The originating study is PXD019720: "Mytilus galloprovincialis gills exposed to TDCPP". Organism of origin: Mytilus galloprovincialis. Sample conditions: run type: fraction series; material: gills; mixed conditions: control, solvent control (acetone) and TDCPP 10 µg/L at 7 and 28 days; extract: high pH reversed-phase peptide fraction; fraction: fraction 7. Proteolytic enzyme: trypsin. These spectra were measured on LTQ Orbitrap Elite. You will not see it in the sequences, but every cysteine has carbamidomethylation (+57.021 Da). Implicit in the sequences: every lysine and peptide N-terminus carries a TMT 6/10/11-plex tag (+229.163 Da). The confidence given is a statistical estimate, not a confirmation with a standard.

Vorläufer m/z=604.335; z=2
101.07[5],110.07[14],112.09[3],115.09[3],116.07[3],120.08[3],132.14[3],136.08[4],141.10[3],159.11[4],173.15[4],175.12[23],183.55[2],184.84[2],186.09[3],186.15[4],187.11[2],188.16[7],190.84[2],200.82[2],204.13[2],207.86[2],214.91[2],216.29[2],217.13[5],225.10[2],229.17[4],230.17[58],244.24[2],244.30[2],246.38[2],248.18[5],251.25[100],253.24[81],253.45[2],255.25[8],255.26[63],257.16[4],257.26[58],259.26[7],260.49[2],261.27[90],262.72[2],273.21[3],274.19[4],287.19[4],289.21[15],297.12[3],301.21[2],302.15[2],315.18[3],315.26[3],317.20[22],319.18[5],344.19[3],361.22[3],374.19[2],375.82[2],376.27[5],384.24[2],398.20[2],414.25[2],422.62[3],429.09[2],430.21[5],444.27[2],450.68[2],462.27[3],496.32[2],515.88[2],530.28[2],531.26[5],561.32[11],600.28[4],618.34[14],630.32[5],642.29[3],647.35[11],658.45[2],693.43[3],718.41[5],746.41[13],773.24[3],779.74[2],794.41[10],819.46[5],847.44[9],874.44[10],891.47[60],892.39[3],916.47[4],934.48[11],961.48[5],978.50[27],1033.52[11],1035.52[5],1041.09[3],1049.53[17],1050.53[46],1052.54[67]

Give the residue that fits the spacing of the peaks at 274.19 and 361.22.
With a residue mass of 87.03, serine (S) matches the gap of 87.03.

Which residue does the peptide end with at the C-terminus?
It is arginine (R).

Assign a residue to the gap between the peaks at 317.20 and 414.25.
A gap of 97.05 fits proline (P), residue mass 97.05.

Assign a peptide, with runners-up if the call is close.
SPFGQTSVR (prob. 99%)

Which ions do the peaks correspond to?
ion	m/z
immonium Q	101.07
immonium R-NH3	112.09
immonium F	120.08
y1	175.12
whole tag	230.17
y2-NH3	257.16
y2	274.19
a1	289.21
PFG internal	302.15
b1	317.20
y3-NH3	344.19
y3	361.22
b2	414.25
PFGQ internal	430.21
y4	462.27
PFGQT internal	531.26
b3	561.32
b4	618.34
y6-NH3	630.32
y6	647.35
a5	718.41
b5	746.41
y7	794.41
y8-NH3	874.44
y8	891.47
b7-H2O	916.47
b7	934.48